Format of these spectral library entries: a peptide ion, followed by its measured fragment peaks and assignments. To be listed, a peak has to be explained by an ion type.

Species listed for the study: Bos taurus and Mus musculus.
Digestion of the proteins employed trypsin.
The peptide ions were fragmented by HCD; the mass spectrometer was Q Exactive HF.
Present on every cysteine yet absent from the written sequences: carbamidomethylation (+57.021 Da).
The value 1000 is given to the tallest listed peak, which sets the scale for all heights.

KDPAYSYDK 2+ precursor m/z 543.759
84.081; 690 imm. K-NH3,
129.102; 1000 y1-H2O,
130.087; 137 y1-NH3,
136.076; 335 imm. Y,
147.112; 285 y1,
226.119; 181 b2-H2O,
227.104; 130 b2-NH3,
244.128; 228 b2,
512.231; 175 y4,
675.294; 182 y5,
843.385; 507 y7
Estimated confidence: very strong

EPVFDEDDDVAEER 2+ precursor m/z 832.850
120.081; 869 imm. F,
158.092; 47 y1-NH3,
169.133; 222 int. PV-CO,
175.119; 720 y1,
197.129; 114 int. PV,
199.107; 256 a2,
209.092; 433 b2-H2O,
219.149; 259 int. VF-CO,
227.103; 148 b2,
235.108; 127 int. FD-CO,
245.077; 49 int. DE,
247.144; 63 int. VF,
263.102; 222 int. FD,
287.135; 55 y2-NH3,
304.161; 541 y2,
308.161; 182 b3-H2O,
326.172; 73 b3,
360.102; 50 int. DED,
362.172; 204 int. VFD,
392.144; 76 int. FDE,
415.196; 60 y3-H2O,
433.206; 271 y3,
455.229; 87 b4-H2O,
504.241; 434 y4,
507.174; 68 int. FDED,
570.257; 108 b5-H2O,
603.309; 591 y5,
718.336; 476 y6,
948.388; 501 y8,
1059.422; 248 y9-H2O,
1077.433; 720 y9,
1192.459; 1000 y10,
1321.520; 60 y11-H2O,
1339.530; 764 y11,
1438.592; 208 y12
Estimated confidence: very strong

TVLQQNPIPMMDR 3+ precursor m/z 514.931
158.093; 26 y1-NH3,
173.128; 274 a2,
175.119; 270 y1,
201.105; 52 int. PM-CO,
201.123; 148 b2,
229.101; 87 int. PM,
242.150; 74 int. LQ,
243.108; 49 int. QN,
257.124; 44 int. QQ,
273.118; 30 y2-NH3,
314.204; 35 b3,
325.144; 39 y5(2+),
360.139; 34 int. PMM,
371.165; 31 int. QQN,
404.160; 25 y3-NH3,
421.185; 44 y3,
425.244; 31 b4-NH3,
442.265; 40 b4,
484.250; 76 int. LQQN,
552.227; 62 y4,
570.317; 51 b5,
632.248; 41 y5-NH3,
649.277; 1000 y5,
666.357; 42 b6-H2O,
667.341; 83 b6-NH3,
684.362; 143 b6,
859.415; 63 y7
Estimated confidence: very strong

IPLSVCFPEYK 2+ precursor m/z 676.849
120.081; 76 imm. F,
129.102; 141 y1-H2O,
130.086; 95 y1-NH3,
133.043; 47 imm. C(cam),
136.076; 149 imm. Y,
147.113; 176 y1,
173.128; 72 int. LS-CO,
183.149; 1000 a2,
187.107; 44 int. SV,
201.122; 99 int. LS,
211.144; 618 b2,
227.102; 113 int. PE,
280.164; 120 int. PLS-H2O,
292.165; 50 y2-H2O,
298.176; 205 int. PLS,
308.104; 64 int. CF,
310.175; 388 y2,
324.225; 42 b3,
347.138; 66 int. SVC,
390.166; 65 int. PEY,
393.249; 59 b4-H2O,
397.244; 62 int. PLSV,
421.207; 44 y3-H2O,
439.221; 30 y3,
518.254; 67 y4-H2O,
534.198; 59 int. CFPE,
536.270; 645 y4,
611.300; 50 y10-H2O(2+),
620.306; 148 y10(2+),
683.334; 147 y5,
843.371; 257 y6,
942.435; 181 y7,
1029.470; 735 y8,
1142.556; 273 y9,
1239.610; 67 y10
Estimated confidence: very strong

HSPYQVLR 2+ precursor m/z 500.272
70.066; 59 imm. P,
72.081; 35 imm. V,
86.097; 61 imm. L/I,
101.071; 21 imm. Q,
110.072; 1000 imm. H,
136.076; 22 imm. Y,
167.081; 26 int. SP-H2O,
175.119; 178 y1,
185.092; 20 int. SP,
197.103; 221 a2,
207.088; 46 b2-H2O,
225.098; 721 b2,
233.129; 35 int. PY-CO,
261.124; 26 int. PY,
271.177; 26 y2-NH3,
288.202; 30 y2,
292.129; 20 int. YQ,
387.272; 30 y3,
388.229; 33 y6(2+),
389.181; 115 int. PYQ,
476.215; 18 int. SPYQ,
488.250; 48 int. PYQV,
491.267; 139 precursor-H2O(2+),
498.309; 19 y4-NH3,
515.330; 69 y4,
678.399; 64 y5,
758.414; 20 y6-NH3,
775.446; 678 y6,
862.479; 191 y7
Estimated confidence: very strong

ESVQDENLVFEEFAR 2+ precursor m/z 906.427
175.119; 176 y1,
187.108; 50 int. SV,
199.071; 211 b2-H2O,
217.082; 116 b2,
228.133; 99 int. VQ,
244.090; 202 int. QD,
246.156; 103 y2,
298.140; 209 b3-H2O,
315.165; 92 int. SVQ,
343.162; 56 int. VQD,
373.135; 82 int. QDE,
393.224; 216 y3,
406.164; 48 int. FEE,
522.263; 230 y4,
541.222; 103 b5-H2O,
633.292; 47 y5-H2O,
651.309; 229 y5,
798.375; 1000 y6,
897.443; 829 y7,
1010.529; 296 y8,
1107.542; 65 y9-NH3,
1124.574; 553 y9,
1235.597; 88 y10-H2O,
1253.625; 377 y10,
1368.638; 569 y11,
1478.681; 67 y12-H2O,
1479.672; 171 y12-NH3,
1496.698; 168 y12
Estimated confidence: very strong